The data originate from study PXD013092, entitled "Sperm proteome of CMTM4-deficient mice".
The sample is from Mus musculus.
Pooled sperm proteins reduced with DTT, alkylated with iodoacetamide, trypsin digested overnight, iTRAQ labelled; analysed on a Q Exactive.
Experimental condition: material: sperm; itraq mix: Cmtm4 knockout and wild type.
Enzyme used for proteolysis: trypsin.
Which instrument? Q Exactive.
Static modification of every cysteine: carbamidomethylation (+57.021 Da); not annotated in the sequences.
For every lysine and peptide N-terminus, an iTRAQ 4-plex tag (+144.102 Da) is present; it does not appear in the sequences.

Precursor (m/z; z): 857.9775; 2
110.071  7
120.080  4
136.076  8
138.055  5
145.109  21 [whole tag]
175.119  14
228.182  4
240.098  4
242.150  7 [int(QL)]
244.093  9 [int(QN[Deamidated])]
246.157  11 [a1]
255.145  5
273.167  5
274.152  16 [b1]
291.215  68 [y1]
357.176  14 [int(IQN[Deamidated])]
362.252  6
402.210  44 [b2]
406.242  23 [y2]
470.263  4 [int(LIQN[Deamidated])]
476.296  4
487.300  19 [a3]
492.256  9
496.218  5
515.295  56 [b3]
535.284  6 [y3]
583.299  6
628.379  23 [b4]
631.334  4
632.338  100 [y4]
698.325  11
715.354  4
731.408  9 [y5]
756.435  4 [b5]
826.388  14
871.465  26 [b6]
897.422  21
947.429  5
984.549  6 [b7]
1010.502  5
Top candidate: EQLIQN[Deamidated]LVPEDK - 98%
Modifications: deamidation on N6
Chemical formula: C70[13C]6H127N17[15N]2O25
Intensity explained: 76%
Bonds covered: 11 of 11
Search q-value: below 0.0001
Protein: L-lactate dehydrogenase C chain (Ldhc, P00342)
Observed mass: 1713.940 Da
Residues whose order the peaks leave open: none